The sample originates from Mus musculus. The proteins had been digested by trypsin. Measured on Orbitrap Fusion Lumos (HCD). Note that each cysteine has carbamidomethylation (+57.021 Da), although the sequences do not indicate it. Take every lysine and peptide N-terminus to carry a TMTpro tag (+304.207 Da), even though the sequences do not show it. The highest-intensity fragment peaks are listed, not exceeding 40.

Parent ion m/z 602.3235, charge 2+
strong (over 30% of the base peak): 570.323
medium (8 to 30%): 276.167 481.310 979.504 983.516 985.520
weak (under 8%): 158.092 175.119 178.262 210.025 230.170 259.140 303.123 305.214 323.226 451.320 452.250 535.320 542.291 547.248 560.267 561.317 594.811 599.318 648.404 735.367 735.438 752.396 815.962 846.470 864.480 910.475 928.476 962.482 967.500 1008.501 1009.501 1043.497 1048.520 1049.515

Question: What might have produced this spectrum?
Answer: M(+15.99)FISETR [very strong]

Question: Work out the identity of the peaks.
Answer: 158.092: y1-NH3, 175.119: y1, 259.140: y2-NH3, 276.167: y2, 305.214: cleaved tag, 452.250: b1, 535.320: b2-CH4SO, 570.323: prec-CH4SO^2+, 599.318: b2, 648.404: b3-CH4SO, 735.367: y6-NH3, 735.438: b4-CH4SO, 752.396: y6, 864.480: b5-CH4SO, 910.475: b5-H2O, 928.476: b5

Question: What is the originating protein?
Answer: Titin (Ttn, A2ASS6), residues 3211 to 3217.